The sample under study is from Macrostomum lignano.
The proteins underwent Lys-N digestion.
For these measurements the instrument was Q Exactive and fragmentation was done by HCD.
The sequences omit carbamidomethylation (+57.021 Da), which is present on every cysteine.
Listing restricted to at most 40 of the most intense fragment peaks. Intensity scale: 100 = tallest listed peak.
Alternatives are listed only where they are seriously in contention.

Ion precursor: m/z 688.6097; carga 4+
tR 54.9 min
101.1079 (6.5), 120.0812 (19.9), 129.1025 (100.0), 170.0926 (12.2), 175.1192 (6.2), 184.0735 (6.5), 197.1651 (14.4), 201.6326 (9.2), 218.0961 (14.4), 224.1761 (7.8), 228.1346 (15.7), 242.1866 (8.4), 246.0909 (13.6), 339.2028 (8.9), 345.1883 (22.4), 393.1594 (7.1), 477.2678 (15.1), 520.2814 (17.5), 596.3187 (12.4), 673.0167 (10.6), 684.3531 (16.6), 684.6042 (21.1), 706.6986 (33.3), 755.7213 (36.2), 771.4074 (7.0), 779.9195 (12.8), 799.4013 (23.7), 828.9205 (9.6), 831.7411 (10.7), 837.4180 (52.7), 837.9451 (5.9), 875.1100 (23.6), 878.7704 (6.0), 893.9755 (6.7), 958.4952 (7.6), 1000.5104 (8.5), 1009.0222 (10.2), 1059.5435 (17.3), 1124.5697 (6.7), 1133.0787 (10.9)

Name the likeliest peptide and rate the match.
KLNMFTTELDELRTQLESAERAR
Estimated confidence: almost certain, 99%

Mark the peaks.
* 175.1192 = y1
* 201.6326 = y3++
* 345.1883 = y6++
* 477.2678 = y12+++
* 779.9195 = y13++
* 520.2814 = y13+++
* 893.9755 = y15++
* 596.3187 = y15+++
* 958.4952 = y16++
* 1009.0222 = y17++
* 673.0167 = y17+++
* 706.6986 = y18+++
* 1133.0787 = y19++
* 755.7213 = y19+++
* 799.4013 = y20+++
* 875.1100 = y22+++
* 242.1866 = b2
* 771.4074 = y13-NH3++
* 828.9205 = y14-NH3++
* 1000.5104 = y17-NH3++
* 1124.5697 = y19-NH3++
* 224.1761 = b2-H2O
* 339.2028 = b3-NH3
* 101.1079 = a1
* 684.3531 = parent-NH3++++
* 218.0961 = int(NM-CO)
* 228.1346 = int(LN)
* 246.0909 = int(NM)
* 393.1594 = int(NMF)
* 120.0812 = imm(F)
* 684.6042 = parent-NH3++++ 13C

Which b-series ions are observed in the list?
b2.